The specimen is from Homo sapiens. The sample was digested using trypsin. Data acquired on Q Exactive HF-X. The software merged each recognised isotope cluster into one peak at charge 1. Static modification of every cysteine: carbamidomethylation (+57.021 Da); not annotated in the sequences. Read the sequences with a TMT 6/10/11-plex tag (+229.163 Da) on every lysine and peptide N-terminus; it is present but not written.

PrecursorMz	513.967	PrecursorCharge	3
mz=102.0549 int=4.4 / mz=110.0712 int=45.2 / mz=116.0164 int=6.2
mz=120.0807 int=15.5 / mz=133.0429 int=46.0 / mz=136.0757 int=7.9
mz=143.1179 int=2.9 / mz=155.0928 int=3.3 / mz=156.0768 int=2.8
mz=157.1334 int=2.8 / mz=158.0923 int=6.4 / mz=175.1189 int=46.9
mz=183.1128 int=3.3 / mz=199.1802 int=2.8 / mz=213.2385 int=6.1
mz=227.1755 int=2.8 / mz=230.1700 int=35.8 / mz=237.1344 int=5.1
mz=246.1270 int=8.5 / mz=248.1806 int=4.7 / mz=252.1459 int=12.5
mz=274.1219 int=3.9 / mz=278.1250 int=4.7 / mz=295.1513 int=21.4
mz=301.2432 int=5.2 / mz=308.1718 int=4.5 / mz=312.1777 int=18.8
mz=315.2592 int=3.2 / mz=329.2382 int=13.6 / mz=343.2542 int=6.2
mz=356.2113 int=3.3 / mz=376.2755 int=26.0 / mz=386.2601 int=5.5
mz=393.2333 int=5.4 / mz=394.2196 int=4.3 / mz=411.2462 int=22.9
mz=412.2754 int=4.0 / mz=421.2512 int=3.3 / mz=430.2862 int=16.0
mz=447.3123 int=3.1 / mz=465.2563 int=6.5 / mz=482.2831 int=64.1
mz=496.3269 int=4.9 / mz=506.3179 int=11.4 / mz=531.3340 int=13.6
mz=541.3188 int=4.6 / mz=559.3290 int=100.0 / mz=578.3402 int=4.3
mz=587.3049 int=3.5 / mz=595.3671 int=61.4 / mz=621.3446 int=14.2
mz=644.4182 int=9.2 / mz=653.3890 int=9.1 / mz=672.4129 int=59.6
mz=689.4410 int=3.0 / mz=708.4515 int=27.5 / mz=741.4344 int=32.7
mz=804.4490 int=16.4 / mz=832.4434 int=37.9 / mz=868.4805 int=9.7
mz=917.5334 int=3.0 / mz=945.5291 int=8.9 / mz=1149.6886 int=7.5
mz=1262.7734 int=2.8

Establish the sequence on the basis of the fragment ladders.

The precursor sits at m/z 513.967 with charge 3+, so the neutral mass is 1538.879 Da.

From the C-terminus, the y series, with water plus one proton (19.018) as its origin:
y1 175.1189: +156.1011 = R
y2 312.1777: +137.0588 = H
y3 411.2462: +99.0685 = V
y4 482.2831: +71.0369 = A
y5 595.3671: +113.0840 = L/I
y6 708.4515: +113.0844 = L/I
y7 868.4805: +160.0290 = C(+57.02)
What remains between the final y ion and the whole peptide (MH+)? 671.41 = a gap that this step does not resolve

b series, reading in from the N-terminus, initial value a proton (1.007):
b1 329.2382: +328.2309 = V with the terminal +229.16
b2 430.2862: +101.0480 = T
b3 559.3290: +129.0428 = E
b4 672.4129: +113.0839 = L/I
b5 832.4434: +160.0305 = C(+57.02)
b6 945.5291: +113.0857 = L/I

Peptide match VTELCLLAVHR; calc. mass 1538.881 Da. These steps cannot tell L from I.

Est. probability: 99%
Marked peaks:
Imm-E	102.0549
Imm-H	110.0712
Imm-C(cam)	133.0429
y1-NH3	158.0923
y1	175.1189
internal LL-CO	199.1802
internal LL	227.1755
cleaved tag	230.1700
internal VH	237.1344
internal LC-CO	246.1270
internal LC	274.1219
y2-NH3	295.1513
a1	301.2432
internal AVH	308.1718
y2	312.1777
b1	329.2382
y3-H2O	393.2333
y3-NH3	394.2196
y3	411.2462
b2-H2O	412.2754
b2	430.2862
y4-NH3	465.2563
y4	482.2831
a3	531.3340
b3-H2O	541.3188
b3	559.3290
y5-NH3	578.3402
y5	595.3671
a4	644.4182
b4	672.4129
y6	708.4515
a5	804.4490
b5	832.4434
y7	868.4805
a6	917.5334
b6	945.5291